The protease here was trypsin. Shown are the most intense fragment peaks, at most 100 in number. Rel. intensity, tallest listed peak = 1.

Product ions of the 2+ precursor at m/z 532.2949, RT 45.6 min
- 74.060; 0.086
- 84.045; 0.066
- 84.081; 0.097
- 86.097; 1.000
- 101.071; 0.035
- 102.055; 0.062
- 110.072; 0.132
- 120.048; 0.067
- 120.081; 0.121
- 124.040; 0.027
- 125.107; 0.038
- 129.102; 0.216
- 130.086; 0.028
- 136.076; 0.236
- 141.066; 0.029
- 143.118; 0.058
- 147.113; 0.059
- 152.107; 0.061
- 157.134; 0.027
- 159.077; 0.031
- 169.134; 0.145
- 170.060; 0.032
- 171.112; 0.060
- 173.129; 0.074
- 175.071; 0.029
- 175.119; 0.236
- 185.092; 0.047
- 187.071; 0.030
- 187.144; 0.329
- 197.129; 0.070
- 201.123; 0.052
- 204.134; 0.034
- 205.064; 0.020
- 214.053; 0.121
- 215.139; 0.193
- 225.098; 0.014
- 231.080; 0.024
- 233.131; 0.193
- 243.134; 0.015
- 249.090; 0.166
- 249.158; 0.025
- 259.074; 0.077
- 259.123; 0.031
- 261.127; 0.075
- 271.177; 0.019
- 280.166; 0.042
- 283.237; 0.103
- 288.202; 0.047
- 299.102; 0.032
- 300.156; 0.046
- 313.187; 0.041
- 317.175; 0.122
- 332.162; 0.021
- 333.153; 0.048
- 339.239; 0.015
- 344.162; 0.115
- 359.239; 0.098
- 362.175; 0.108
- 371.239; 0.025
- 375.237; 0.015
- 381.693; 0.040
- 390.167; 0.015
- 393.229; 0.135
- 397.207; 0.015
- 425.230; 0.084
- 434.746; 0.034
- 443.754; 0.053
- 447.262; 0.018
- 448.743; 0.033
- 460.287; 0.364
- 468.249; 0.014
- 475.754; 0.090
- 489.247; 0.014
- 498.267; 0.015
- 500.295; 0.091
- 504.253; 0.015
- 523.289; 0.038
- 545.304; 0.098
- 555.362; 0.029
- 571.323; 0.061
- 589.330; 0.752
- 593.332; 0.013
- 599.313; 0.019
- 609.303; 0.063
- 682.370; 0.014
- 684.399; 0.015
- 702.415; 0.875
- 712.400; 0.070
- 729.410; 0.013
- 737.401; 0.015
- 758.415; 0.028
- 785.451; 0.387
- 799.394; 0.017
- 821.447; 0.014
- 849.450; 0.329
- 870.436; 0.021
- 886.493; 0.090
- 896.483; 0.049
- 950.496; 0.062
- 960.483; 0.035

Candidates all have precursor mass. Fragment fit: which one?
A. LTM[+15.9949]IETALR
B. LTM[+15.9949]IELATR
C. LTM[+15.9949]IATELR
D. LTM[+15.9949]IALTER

A, namely LTM[+15.9949]IETALR.

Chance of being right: 0.99
Peak assignments: T immonium at 74.060; E-18 immonium at 84.045; L/I immonium at 86.097; E immonium at 102.055; y1 at 175.119; a2 at 187.144; b2-18 at 197.129; b2 at 215.139; internal TM[+15.9949]-18 at 231.080; internal M[+15.9949]I-28 at 233.131; internal IE at 243.134; internal TM[+15.9949] at 249.090; internal M[+15.9949]I at 261.127; y2-17 at 271.177; y2 at 288.202; b3-18 at 344.162; y3 at 359.239; b3 at 362.175; internal M[+15.9949]IE at 390.167; y7-64^2+ at 393.229; y7^2+ at 425.230; y8-64^2+ at 443.754; y4 at 460.287; y8^2+ at 475.754; parent-64^2+ at 500.295; parent-18^2+ at 523.289; y5-18 at 571.323; y5 at 589.330; y6-18 at 684.399; y6 at 702.415; y7-64 at 785.451; y7 at 849.450; y8-64 at 886.493; y8 at 950.496